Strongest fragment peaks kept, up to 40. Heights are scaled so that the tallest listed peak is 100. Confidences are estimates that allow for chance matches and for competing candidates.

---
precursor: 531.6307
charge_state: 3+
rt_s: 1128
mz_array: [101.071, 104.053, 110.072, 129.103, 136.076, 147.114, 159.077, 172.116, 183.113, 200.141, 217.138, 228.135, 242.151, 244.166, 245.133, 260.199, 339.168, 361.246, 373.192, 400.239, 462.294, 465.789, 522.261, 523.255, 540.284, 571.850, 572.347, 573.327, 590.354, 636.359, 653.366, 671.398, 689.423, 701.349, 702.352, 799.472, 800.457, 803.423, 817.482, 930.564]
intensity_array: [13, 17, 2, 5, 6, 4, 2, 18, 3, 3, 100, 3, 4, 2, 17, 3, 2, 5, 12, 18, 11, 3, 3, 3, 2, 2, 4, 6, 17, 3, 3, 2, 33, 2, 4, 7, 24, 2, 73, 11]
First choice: GTYEGKVQALTAAGVK
Estimated confidence: 90%
Also possible: -
Mods: none | Formula: C70H117N19O23 | Monoisotopic mass: 1591.8570 Da | Precursor mass error: +8.3 ppm | Matched intensity: 8% | Cleavages seen: 4 of 15 | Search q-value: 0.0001 | Protein's organism: Acididesulfobacillus acetoxydans
Fragment annotation: {"immonium Q": 101.071, "immonium Y": 136.076, "y1-H2O": 129.103, "y1": 147.114, "y13++": 636.359, "y12++": 571.850, "b2": 159.077}
Likely interfering peptide: MIQVQTTLK (2+, m/z 531.31): b2 245.133, y2 260.199, y3 361.246, b3 373.192, y4 462.294, y5 590.354, y6 689.423, y7 817.482, y8 930.564

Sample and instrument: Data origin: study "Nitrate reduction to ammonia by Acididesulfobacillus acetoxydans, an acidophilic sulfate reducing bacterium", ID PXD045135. The specimen is from Acididesulfobacillus acetoxydans. Sample conditions: strain: DSM 29876; material: cells; medium: anoxic basal medium with glycerol and yeast extract; time: mid-exponential phase; treatment: sulfate as electron acceptor (20 mM sulfate). The protein sample was treated with trypsin for digestion. Measured on Orbitrap Exploris 480 (HCD).